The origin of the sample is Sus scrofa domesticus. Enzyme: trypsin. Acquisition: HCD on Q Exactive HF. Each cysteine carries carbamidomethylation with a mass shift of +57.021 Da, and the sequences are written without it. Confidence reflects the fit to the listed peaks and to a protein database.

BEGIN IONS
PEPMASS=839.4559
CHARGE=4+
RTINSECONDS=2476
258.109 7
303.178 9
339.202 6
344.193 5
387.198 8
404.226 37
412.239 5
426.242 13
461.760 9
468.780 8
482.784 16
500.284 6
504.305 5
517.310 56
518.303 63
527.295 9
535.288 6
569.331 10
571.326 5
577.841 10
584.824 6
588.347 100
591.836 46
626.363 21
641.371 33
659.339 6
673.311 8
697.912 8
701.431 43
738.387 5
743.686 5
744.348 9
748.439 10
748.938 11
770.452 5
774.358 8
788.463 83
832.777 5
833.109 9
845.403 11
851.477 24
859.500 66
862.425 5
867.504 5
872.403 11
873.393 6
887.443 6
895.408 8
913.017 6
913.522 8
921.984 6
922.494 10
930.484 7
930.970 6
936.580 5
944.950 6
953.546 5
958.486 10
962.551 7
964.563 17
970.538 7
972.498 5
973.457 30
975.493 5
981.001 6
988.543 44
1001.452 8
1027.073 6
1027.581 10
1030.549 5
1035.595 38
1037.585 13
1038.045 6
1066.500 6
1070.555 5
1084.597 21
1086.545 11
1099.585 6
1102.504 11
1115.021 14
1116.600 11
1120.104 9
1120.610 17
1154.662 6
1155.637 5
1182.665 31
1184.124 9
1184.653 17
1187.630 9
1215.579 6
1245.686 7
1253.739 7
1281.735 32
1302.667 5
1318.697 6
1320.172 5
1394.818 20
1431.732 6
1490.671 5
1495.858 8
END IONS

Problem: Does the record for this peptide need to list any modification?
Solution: The answer is no.

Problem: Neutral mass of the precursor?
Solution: Using (m/z − 1.00728) × 4, the mass is 3353.794 Da.

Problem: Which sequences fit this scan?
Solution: LEQRVPQIAFVITGGKSVEDAQEASLALTQR 99%

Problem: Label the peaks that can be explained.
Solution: 303.178 -> y2+ | 404.226 -> y3+ | 517.310 -> y4+ | 588.347 -> y5+ | 701.431 -> y6+ | 788.463 -> y7+ | 859.500 -> y8+ | 988.543 -> y9+ | 1116.600 -> y10+ | 1187.630 -> y11+ | 1302.667 -> y12+ | 930.484 -> y18++ | 981.001 -> y19++ | 527.295 -> b4+ | 626.363 -> b5+ | 851.477 -> b7+ | 426.242 -> b7++ | 964.563 -> b8+ | 482.784 -> b8++ | 1035.595 -> b9+ | 518.303 -> b9++ | 1182.665 -> b10+ | 591.836 -> b10++ | 1281.735 -> b11+ | 641.371 -> b11++ | 1394.818 -> b12+ | 697.912 -> b12++ | 1495.858 -> b13+ | 748.439 -> b13++ | 913.017 -> b17++ | 962.551 -> b18++ | 1027.073 -> b19++ | 1084.597 -> b20++ | 1120.104 -> b21++ | 832.777 -> b23+++ | 387.198 -> y3-NH3+ | 500.284 -> y4-NH3+ | 571.326 -> y5-NH3+ | 770.452 -> y7-H2O+ | 970.538 -> y9-H2O+ | 1099.585 -> y10-NH3+ | 972.498 -> y19-NH3++ | 953.546 -> b18-H2O++ | 1318.697 -> b25-H2O++ | 1154.662 -> a10+ | 1253.739 -> a11+ | 258.109 -> internal EQ | 339.202 -> internal PQI | 344.193 -> internal TGGK | 748.938 -> b13++ 13C | 833.109 -> b23+++ 13C | 913.522 -> b17++ 13C | 1027.581 -> b19++ 13C | 1120.610 -> b21++ 13C